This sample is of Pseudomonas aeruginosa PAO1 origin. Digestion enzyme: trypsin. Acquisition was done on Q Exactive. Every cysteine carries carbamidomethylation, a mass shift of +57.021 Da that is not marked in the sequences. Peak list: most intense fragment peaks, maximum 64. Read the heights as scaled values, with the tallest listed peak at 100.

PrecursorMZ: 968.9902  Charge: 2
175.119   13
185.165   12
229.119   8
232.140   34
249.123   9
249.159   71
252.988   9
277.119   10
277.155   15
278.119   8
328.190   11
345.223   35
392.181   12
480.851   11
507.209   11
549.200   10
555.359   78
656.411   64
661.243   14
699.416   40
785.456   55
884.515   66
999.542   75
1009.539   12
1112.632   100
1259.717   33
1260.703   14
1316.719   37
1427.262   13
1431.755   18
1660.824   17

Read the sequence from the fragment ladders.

Precursor at m/z 968.9902 and 2+, hence neutral mass 1935.966 Da.

The y ions, taken from the C-terminus, build up from water plus a proton (19.018):
y1 175.119: +156.101 = R
y2 232.140: +57.021 = G
y3 345.223: +113.083 = L/I
y5 555.359: +210.136 = possibly L/I + P
y6 656.411: +101.052 = T
y7 785.456: +129.045 = E
y8 884.515: +99.059 = V
y9 999.542: +115.027 = D
y10 1112.632: +113.090 = L/I
y11 1259.717: +147.085 = F
y12 1316.719: +57.002 = G
y? 1660.824: +344.105 = an unresolved gap
Beyond the last y ion, up to the whole peptide (MH+): 276.15 = possibly L/I + Y

The b series goes from the N-terminus, and its starting value is a proton (1.007):
b2 277.155: +276.148 = possibly L/I + Y
b3 392.181: +115.026 = D
b4 507.209: +115.028 = D

Between the cleavages of b 507.209 and y 1316.719, by the precursor mass: 114.05 = N

The steps fix [276.148]DDNGFLDVET[210.136]LGR, where a mass stands for residues that they leave open. Each L may be isoleucine.

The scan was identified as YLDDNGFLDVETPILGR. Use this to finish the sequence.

YL accounts for the 276.148 gap (calc. 276.147).
PI accounts for the 210.136 gap (calc. 210.137).
The whole peptide comes to 1935.958 Da, against 1935.966 measured.

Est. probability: 99%
Peak labels: 1112.632: y10, 555.359: y5, 999.542: y9, 249.159: a2, 884.515: y8, 656.411: y6, 785.456: y7, 1316.719: y12, 345.223: y3, 232.140: y2, 1259.717: y11, 1660.824: y15, 277.155: b2, 661.243: b6-NH3, 175.119: y1, 392.181: b3, 507.209: b4, 229.119: LD internal